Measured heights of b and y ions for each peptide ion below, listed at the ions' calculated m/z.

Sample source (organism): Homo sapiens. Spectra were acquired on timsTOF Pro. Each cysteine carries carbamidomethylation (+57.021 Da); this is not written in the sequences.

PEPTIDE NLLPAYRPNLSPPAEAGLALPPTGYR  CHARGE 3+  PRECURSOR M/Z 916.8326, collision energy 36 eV
mz:228.134, intensity:43, ion:b2 / mz:341.218, intensity:46, ion:b3 / mz:345.682, intensity:100, ion:y6++ / mz:395.204, intensity:78, ion:y3 / mz:496.251, intensity:60, ion:y4 / mz:620.346, intensity:57, ion:b11++ /
mz:672.372, intensity:44, ion:b6 / mz:690.357, intensity:92, ion:y6 / mz:755.407, intensity:76, ion:y15++ / mz:798.923, intensity:44, ion:y16++ / mz:803.441, intensity:43, ion:y7 / mz:828.473, intensity:46, ion:b7 /
mz:852.957, intensity:56, ion:b16++ / mz:874.478, intensity:47, ion:y8 / mz:881.468, intensity:69, ion:b17++ / mz:938.010, intensity:71, ion:b18++ / mz:973.528, intensity:46, ion:b19++ / mz:987.562, intensity:40, ion:y9 /
mz:1030.070, intensity:65, ion:b20++ / mz:1039.063, intensity:35, ion:y20++ / mz:1039.568, intensity:42, ion:b9 / mz:1044.584, intensity:39, ion:y10 / mz:1204.640, intensity:20, ion:y23++ / mz:1206.158, intensity:55, ion:b24++ /
mz:1239.684, intensity:27, ion:b11

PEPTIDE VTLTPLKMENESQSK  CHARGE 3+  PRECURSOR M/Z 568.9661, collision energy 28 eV
mz:201.123, intensity:36, ion:b2 / mz:314.207, intensity:58, ion:b3 / mz:415.255, intensity:40, ion:b4 / mz:449.235, intensity:33, ion:y4 / mz:476.706, intensity:55, ion:y8++ / mz:540.753, intensity:41, ion:y9++ /
mz:578.278, intensity:55, ion:y5 / mz:597.295, intensity:37, ion:y10++ / mz:645.822, intensity:100, ion:y11++ / mz:692.321, intensity:45, ion:y6 / mz:696.345, intensity:65, ion:y12++ / mz:752.887, intensity:27, ion:y13++ /
mz:753.487, intensity:35, ion:b7 / mz:803.411, intensity:37, ion:y14++ / mz:821.364, intensity:41, ion:y7 / mz:952.404, intensity:31, ion:y8 / mz:1080.499, intensity:36, ion:y9 / mz:1193.583, intensity:17, ion:y10

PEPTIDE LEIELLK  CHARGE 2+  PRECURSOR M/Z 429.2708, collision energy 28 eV
mz:260.197, intensity:65, ion:y2 / mz:356.218, intensity:93, ion:b3 / mz:373.281, intensity:100, ion:y3 / mz:485.261, intensity:53, ion:b4 / mz:615.408, intensity:65, ion:y5 / mz:744.450, intensity:50, ion:y6

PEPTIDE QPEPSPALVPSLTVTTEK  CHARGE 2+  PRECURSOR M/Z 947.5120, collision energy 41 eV
mz:355.161, intensity:100, ion:b3 / mz:707.336, intensity:67, ion:b7 / mz:975.536, intensity:76, ion:y9 / mz:1074.604, intensity:59, ion:y10 / mz:1258.725, intensity:63, ion:y12

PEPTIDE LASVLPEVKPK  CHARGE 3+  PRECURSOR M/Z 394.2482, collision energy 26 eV
mz:244.166, intensity:49, ion:y2 / mz:349.216, intensity:100, ion:y6++ / mz:371.229, intensity:34, ion:b4 / mz:372.261, intensity:46, ion:y3 / mz:471.329, intensity:15, ion:y4 / mz:600.372, intensity:38, ion:y5 /
mz:697.424, intensity:93, ion:y6 / mz:810.508, intensity:98, ion:y7

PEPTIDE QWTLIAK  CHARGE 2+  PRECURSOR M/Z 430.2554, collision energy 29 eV
mz:218.150, intensity:89, ion:y2 / mz:331.234, intensity:67, ion:y3 / mz:416.193, intensity:24, ion:b3 / mz:444.318, intensity:56, ion:y4 / mz:545.366, intensity:100, ion:y5 / mz:731.445, intensity:20, ion:y6

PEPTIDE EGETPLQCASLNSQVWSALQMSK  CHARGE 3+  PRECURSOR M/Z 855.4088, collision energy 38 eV
mz:234.145, intensity:66, ion:y2 / mz:316.114, intensity:37, ion:b3 / mz:365.185, intensity:45, ion:y3 / mz:417.162, intensity:40, ion:b4 / mz:475.742, intensity:71, ion:y8++ / mz:493.244, intensity:75, ion:y4 /
mz:514.214, intensity:46, ion:b5 / mz:606.328, intensity:37, ion:y5 / mz:677.365, intensity:42, ion:y6 / mz:746.385, intensity:50, ion:y13++ / mz:755.357, intensity:32, ion:b7 / mz:764.397, intensity:100, ion:y7 /
mz:950.476, intensity:60, ion:y8 / mz:986.425, intensity:39, ion:b9 / mz:1049.545, intensity:73, ion:y9

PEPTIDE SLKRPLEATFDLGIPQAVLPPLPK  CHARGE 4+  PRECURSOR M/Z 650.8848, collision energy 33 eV
mz:201.123, intensity:62, ion:b2 / mz:244.166, intensity:40, ion:y2 / mz:454.302, intensity:44, ion:y4 / mz:485.319, intensity:33, ion:b4 / mz:498.795, intensity:61, ion:b9++ / mz:530.332, intensity:97, ion:y10++ /
mz:551.355, intensity:81, ion:y5 / mz:629.843, intensity:81, ion:b11++ / mz:664.439, intensity:23, ion:y6 / mz:686.385, intensity:43, ion:b12++ / mz:714.896, intensity:100, ion:b13++ / mz:763.508, intensity:20, ion:y7 /
mz:771.438, intensity:28, ion:b14++ / mz:824.499, intensity:24, ion:b7 / mz:834.545, intensity:39, ion:y8 / mz:953.538, intensity:10, ion:y18++ / mz:962.603, intensity:56, ion:y9 / mz:1058.606, intensity:27, ion:y20++ /
mz:1059.656, intensity:20, ion:y10 / mz:1172.740, intensity:28, ion:y11 / mz:1541.869, intensity:25, ion:b14

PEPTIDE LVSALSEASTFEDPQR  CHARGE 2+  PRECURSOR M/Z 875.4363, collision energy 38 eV
mz:213.160, intensity:43, ion:b2 / mz:300.192, intensity:100, ion:b3 / mz:371.229, intensity:82, ion:b4 / mz:400.230, intensity:75, ion:y3 / mz:484.313, intensity:17, ion:b5 / mz:515.257, intensity:70, ion:y4 /
mz:571.345, intensity:83, ion:b6 / mz:644.300, intensity:69, ion:y5 / mz:700.388, intensity:48, ion:b7 / mz:771.425, intensity:29, ion:b8 / mz:791.368, intensity:89, ion:y6 / mz:858.457, intensity:36, ion:b9 /
mz:892.416, intensity:27, ion:y7 / mz:959.504, intensity:40, ion:b10 / mz:979.448, intensity:38, ion:y8 / mz:1050.485, intensity:72, ion:y9 / mz:1179.528, intensity:36, ion:y10 / mz:1266.560, intensity:33, ion:y11 /
mz:1379.644, intensity:24, ion:y12

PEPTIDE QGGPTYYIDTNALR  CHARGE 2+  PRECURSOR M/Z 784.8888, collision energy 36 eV
mz:243.109, intensity:9, ion:b3 / mz:288.203, intensity:6, ion:y2 / mz:340.162, intensity:2, ion:b4 / mz:359.240, intensity:6, ion:y3 / mz:441.209, intensity:17, ion:b5 / mz:473.283, intensity:11, ion:y4 /
mz:574.331, intensity:41, ion:y5 / mz:604.273, intensity:18, ion:b6 / mz:689.358, intensity:69, ion:y6 / mz:767.336, intensity:11, ion:b7 / mz:802.442, intensity:86, ion:y7 / mz:880.420, intensity:9, ion:b8 /
mz:965.505, intensity:100, ion:y8 / mz:995.447, intensity:3, ion:b9 / mz:1096.495, intensity:4, ion:b10 / mz:1128.568, intensity:20, ion:y9 / mz:1210.537, intensity:3, ion:b11 / mz:1229.616, intensity:6, ion:y10 /
mz:1281.575, intensity:2, ion:b12 / mz:1326.669, intensity:4, ion:y11 / mz:1383.690, intensity:3, ion:y12 / mz:1394.659, intensity:2, ion:b13 / mz:1440.712, intensity:2, ion:y13

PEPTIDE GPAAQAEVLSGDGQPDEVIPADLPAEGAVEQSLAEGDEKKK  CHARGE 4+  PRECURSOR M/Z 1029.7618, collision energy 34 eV
mz:297.156, intensity:48, ion:b4 / mz:425.214, intensity:47, ion:b5 / mz:496.251, intensity:40, ion:b6 / mz:625.294, intensity:78, ion:b7 / mz:724.362, intensity:45, ion:b8 / mz:833.436, intensity:39, ion:y7 /
mz:837.446, intensity:62, ion:b9 / mz:904.473, intensity:44, ion:y8 / mz:924.479, intensity:56, ion:b10 / mz:943.479, intensity:47, ion:y18++ / mz:1096.527, intensity:65, ion:b12 / mz:1141.579, intensity:100, ion:y22++ /
mz:1153.548, intensity:15, ion:b13 / mz:1198.121, intensity:49, ion:y23++ / mz:1247.655, intensity:99, ion:y24++ / mz:1281.607, intensity:29, ion:b14 / mz:1361.691, intensity:67, ion:y12 / mz:1369.690, intensity:24, ion:y26++ /
mz:1418.217, intensity:60, ion:y27++

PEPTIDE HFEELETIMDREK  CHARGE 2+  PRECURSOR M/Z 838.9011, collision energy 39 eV
mz:432.257, intensity:100, ion:y3 / mz:656.304, intensity:62, ion:b5 / mz:678.324, intensity:29, ion:y5 / mz:791.408, intensity:69, ion:y6 / mz:886.394, intensity:23, ion:b7 / mz:892.456, intensity:48, ion:y7 /
mz:999.478, intensity:7, ion:b8 / mz:1021.498, intensity:19, ion:y8